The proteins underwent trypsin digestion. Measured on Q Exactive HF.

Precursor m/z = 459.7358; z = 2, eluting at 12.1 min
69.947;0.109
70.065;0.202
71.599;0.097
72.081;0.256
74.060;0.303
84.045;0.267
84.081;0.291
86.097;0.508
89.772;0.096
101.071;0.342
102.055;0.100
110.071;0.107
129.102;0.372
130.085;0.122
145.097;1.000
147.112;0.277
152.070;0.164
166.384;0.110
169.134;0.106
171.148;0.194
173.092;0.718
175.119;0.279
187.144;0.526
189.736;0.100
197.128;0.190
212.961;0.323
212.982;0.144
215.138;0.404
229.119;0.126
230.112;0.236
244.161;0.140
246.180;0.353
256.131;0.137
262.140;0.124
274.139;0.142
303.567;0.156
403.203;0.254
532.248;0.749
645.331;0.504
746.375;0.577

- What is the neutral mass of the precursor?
  917.457 Da, which is the difference m/z − 1.00728 multiplied by 2.

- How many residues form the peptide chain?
  The peptide is 8 residues long.

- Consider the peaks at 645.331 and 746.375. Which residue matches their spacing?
  They sit 101.044 apart, and that matches threonine (T) (residue mass 101.048).

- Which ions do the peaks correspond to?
  145.097 → a2
532.248 → y4
173.092 → b2
746.375 → y6
187.144 → int. TI-CO
86.097 → imm L/I
645.331 → y5
215.138 → int. TI
74.060 → a1
175.119 → y1
84.045 → imm E-H2O
403.203 → y3
197.128 → int. TI-H2O
274.139 → b3
256.131 → b3-H2O
102.055 → imm E

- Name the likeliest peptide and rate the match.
  TATIENNR, 0.99

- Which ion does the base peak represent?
  The peak at m/z 145.097 is a2: the first 2 residues (TA), charge 1+, minus CO.